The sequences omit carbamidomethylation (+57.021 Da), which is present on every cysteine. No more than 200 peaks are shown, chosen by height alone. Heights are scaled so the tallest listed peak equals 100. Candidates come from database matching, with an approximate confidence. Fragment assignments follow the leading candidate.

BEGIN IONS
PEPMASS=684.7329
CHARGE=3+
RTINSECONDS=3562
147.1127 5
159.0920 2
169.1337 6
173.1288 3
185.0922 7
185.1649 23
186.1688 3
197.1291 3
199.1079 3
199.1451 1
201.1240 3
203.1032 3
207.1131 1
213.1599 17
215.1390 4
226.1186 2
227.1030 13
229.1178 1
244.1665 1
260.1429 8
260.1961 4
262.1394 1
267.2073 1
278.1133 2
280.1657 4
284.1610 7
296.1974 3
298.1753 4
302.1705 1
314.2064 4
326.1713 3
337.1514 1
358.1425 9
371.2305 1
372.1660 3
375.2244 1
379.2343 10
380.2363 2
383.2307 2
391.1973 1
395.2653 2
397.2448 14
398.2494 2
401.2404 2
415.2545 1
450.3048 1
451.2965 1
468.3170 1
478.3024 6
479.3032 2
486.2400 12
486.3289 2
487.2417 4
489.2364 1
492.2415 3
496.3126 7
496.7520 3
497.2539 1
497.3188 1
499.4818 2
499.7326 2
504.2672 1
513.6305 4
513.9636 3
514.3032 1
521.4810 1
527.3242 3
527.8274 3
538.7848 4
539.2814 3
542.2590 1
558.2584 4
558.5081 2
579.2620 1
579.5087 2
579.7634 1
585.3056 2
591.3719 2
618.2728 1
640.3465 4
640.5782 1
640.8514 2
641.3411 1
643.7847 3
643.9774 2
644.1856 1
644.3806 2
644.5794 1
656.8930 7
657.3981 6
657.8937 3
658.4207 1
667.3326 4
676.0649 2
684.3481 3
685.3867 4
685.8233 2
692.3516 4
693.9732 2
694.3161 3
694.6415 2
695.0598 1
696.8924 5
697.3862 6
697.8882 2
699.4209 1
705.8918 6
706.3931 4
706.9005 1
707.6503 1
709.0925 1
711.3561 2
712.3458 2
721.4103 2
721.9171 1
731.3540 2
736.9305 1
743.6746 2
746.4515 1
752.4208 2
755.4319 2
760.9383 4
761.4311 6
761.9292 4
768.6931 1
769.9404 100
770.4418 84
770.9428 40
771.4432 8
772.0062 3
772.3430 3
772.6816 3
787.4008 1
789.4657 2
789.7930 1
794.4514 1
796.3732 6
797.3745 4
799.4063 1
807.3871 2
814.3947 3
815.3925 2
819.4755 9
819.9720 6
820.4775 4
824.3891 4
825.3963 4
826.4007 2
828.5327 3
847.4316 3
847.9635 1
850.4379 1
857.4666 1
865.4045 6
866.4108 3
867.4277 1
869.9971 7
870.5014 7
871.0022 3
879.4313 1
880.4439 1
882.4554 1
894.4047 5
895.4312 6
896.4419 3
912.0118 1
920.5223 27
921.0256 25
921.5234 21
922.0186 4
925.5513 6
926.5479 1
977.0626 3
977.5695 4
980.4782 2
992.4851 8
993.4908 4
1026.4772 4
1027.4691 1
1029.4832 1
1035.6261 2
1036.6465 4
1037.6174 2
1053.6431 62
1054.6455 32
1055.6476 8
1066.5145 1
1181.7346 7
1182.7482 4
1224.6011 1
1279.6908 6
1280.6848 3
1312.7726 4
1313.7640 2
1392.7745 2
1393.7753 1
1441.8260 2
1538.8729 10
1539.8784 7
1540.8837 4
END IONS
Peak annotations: y1 = 147.1127, int(VP-CO) = 169.1337, int(TV-CO) = 173.1288, int(TT-H2O) = 185.0922, a2 = 185.1649, a2 13C = 186.1688, int(VP) = 197.1291, int(PE-CO) = 199.1079, int(TV) = 201.1240, int(TT) = 203.1032, b2 = 213.1599, int(LT) = 215.1390, int(PQ) = 226.1186, int(PE) = 227.1030, int(MK) = 260.1429, y2 = 260.1961, int(TVP-H2O) = 280.1657, int(TTV-H2O) = 284.1610, b3-H2O = 296.1974, int(TVP) = 298.1753, int(TTV) = 302.1705, b3 = 314.2064, int(VPE) = 326.1713, int(PEM) = 358.1425, y3-H2O = 371.2305, b4-H2O = 397.2448, b4-H2O 13C = 398.2494, b4 = 415.2545, int(PEMK) = 486.2400, int(PEMK) 13C = 487.2417, b5-H2O = 496.3126, b5-H2O 13C = 497.3188, y9++ = 527.3242, y9++ 13C = 527.8274, y10++ = 591.3719, b12++ = 641.3411, y11++ = 656.8930, y11++ 13C = 657.3981, y11++ 13C2 = 657.8937, y5 = 658.4207, y12++ = 721.4103, y12++ 13C = 721.9171, y13-H2O++ = 760.9383, y13-NH3++ = 761.4311, y13-NH3++ 13C = 761.9292, y13++ = 769.9404, y13++ 13C = 770.4418, y13++ 13C2 = 770.9428, y13++ 13C3 = 771.4432, y14++ = 819.4755, y14++ 13C = 819.9720, y14++ 13C2 = 820.4775, y7 = 828.5327, y15++ = 869.9971, y15++ 13C = 870.5014, y15++ 13C2 = 871.0022, y16-NH3++ = 912.0118, y16++ = 920.5223, y16++ 13C = 921.0256, y16++ 13C2 = 921.5234, y16++ 13C3 = 922.0186, y17++ = 977.0626, y17++ 13C = 977.5695, y9-H2O = 1035.6261, y9 = 1053.6431, y9 13C = 1054.6455, y9 13C2 = 1055.6476, y10 = 1181.7346, y10 13C = 1182.7482, y11 = 1312.7726, y12 = 1441.8260, y13 = 1538.8729, y13 13C = 1539.8784, y13 13C2 = 1540.8837
Best hit: VLTTVPEMKPQGLRIEIK (prob. 99%)
Modifications: none; Precursor mass error: -2.1 ppm; Share of listed intensity explained: 70%; Bond coverage: 14 of 17; Protein match: NK-tumor recognition protein (NKTR, P30414); Position in protein: 1250-1267; Precursor neutral mass: 2051.177 Da

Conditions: Species sampled: Homo sapiens. Experimental condition: strain: U2OS; treatment: hydroxyurea; time: 24 h; extract: His10-SUMO-2 conjugate purification (denaturing). Proteins were cut into peptides with trypsin. Fragmented by HCD.